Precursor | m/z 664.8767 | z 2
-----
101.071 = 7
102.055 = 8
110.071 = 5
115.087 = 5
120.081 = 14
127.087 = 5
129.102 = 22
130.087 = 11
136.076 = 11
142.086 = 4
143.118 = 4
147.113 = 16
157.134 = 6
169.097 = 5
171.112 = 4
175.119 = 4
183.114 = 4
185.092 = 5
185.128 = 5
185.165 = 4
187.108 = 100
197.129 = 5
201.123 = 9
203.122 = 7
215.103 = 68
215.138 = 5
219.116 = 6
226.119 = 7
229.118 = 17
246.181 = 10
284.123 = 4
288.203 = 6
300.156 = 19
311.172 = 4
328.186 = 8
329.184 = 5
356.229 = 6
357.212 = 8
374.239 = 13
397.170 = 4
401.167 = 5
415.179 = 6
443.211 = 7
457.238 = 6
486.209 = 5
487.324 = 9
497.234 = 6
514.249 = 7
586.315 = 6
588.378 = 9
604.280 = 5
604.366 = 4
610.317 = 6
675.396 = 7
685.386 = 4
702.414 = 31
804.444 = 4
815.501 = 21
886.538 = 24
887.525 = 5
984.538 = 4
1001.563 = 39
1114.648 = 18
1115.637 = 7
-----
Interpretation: DVLDALNTIQVK (0.99)
PTMs: none; Chemical formula: C58H101N15O20; Calculated mass: 1327.7347 Da; Mass error: +3.1 ppm; Matched intensity: 74%; Protein match: UDP-N-acetylmuramoyl-L-alanyl-D-glutamate--2,6-diaminopimelate ligase (murE, B0ME97); Species: Anaerostipes caccae
Assignments:
187.108 → a2
215.103 → b2
1001.563 → y9
702.414 → y6
886.538 → y8
129.102 → y1-H2O
815.501 → y7
300.156 → internal LDA
1114.648 → y10
229.118 → internal LD
147.113 → y1
374.239 → y3
130.087 → y1-NH3
246.181 → y2
201.123 → internal LD-CO
588.378 → y5
487.324 → y4
357.212 → y3-NH3
328.186 → b3
514.249 → b5
443.211 → b4
101.071 → imm. Q
157.134 → internal AL-CO
356.229 → y3-H2O
457.238 → internal NTIQ
329.184 → internal LNT
185.128 → internal AL
215.138 → internal TI
197.129 → internal TI-H2O
311.172 → internal LNT-H2O
685.386 → y6-NH3
984.538 → y9-NH3

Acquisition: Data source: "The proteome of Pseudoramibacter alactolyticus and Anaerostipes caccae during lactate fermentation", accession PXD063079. Species listed for the study: Anaerostipes caccae and Pseudoramibacter alactolyticus. Proteomics of the chain-elongating bacteria Pseudoramibacter alactolyticus and Anaerostipes caccae grown on lactate with added acetate. For P. alactolyticus, the effect of leaving out acetate on the soluble proteome was also tested by comparing cultures grown on lactate with and without acetate. The peptides come from proteins digested with trypsin. The instrument was Q Exactive, and the fragmentation method was HCD.